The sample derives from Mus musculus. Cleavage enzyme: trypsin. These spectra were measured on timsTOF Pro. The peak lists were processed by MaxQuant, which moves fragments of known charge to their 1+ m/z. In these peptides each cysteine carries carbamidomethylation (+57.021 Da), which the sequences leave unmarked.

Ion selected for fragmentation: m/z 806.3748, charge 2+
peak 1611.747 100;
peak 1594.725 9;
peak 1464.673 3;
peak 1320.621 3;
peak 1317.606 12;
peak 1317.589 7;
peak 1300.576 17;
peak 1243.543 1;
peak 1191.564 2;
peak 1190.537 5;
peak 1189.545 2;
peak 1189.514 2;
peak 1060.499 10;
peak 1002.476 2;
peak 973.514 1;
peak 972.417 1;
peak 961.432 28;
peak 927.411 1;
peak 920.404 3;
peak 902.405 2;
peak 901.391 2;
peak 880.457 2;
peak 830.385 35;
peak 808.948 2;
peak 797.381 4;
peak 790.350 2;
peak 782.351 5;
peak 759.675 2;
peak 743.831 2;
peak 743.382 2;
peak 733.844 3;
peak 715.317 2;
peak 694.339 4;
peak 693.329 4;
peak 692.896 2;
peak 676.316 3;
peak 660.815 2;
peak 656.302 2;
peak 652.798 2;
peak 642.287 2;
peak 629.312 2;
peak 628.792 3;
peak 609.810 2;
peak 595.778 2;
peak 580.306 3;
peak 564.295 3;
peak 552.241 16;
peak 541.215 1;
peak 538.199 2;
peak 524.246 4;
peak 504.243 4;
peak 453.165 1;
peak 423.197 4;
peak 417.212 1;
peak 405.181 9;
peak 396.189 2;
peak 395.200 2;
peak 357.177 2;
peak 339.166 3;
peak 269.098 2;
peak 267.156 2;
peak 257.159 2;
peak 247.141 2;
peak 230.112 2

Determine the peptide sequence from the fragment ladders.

At charge 2+, a precursor m/z of 806.3748 gives a neutral mass of 1610.735 Da.

y series read C-terminus first; origin at water plus a proton (19.018):
y? 564.295: +545.277 = an unresolved gap
y? 693.329: +129.034 = E
y? 830.385: +137.056 = H
y? 961.432: +131.047 = M
y? 1060.499: +99.067 = V
y? 1189.545: +129.046 = E
y? 1317.606: +128.061 = Q
y? 1464.673: +147.067 = F
Last y -> MH+ (whole peptide): 147.07 = F

We read the b series from the N-terminus, starting from a proton (1.007):
b? 423.197: +422.190 = an unresolved gap
b? 552.241: +129.044 = E
b? 782.351: +230.110 = possibly E + T, or M + V (order not shown)

Result: FFQEVMHE<545.277>, incomplete where a mass is shown.

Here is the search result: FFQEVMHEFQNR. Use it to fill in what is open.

FQNR weighs 545.271, for the gap of 545.277.
The peptide's calculated mass is 1610.730 Da.

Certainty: high
Fragment annotation: QEV-H2O internal at 339.166 | QEV internal at 357.177 | b3 at 423.197 | FQEV internal at 504.243 | b4 at 552.241 | y4 at 564.295 | y5-NH3 at 676.316 | y5 at 693.329 | b6 at 782.351 | precursor-H2O^2 at 797.381 | y6 at 830.385 | b7-H2O at 901.391 | b7-NH3 at 902.405 | y7 at 961.432 | y8 at 1060.499 | y9 at 1189.545 | y10-NH3 at 1300.576 | y10 at 1317.606 | y11 at 1464.673 | precursor at 1611.747